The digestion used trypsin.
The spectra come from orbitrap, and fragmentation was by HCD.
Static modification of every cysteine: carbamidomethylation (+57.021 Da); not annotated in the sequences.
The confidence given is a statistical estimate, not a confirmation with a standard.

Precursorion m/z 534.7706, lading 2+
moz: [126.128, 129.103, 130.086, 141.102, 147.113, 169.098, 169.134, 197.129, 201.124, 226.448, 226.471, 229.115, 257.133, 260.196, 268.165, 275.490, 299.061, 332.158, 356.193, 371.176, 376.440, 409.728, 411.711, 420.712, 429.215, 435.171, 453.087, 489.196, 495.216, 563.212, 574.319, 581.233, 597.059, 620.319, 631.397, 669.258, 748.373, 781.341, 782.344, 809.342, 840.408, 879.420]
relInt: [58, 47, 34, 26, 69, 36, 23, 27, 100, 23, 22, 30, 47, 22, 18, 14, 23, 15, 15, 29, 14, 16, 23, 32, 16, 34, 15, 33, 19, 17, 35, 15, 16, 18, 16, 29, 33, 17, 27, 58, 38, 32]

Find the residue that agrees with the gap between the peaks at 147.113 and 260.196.
Gap of 113.083 observed, consistent with residue mass 113.084 for leucine or isoleucine (L/I).

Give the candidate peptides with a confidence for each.
DIEHANELK, very strong, 98%

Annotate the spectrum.
147.113,y1+
260.196,y2+
574.319,y5+
356.193,y6++
840.408,y7+
420.712,y7++
229.115,b2+
495.216,b4+
809.342,b7+
129.103,y1-H2O+
130.086,y1-NH3+
411.711,y7-H2O++
201.124,a2+
781.341,a7+

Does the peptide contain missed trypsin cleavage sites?
No.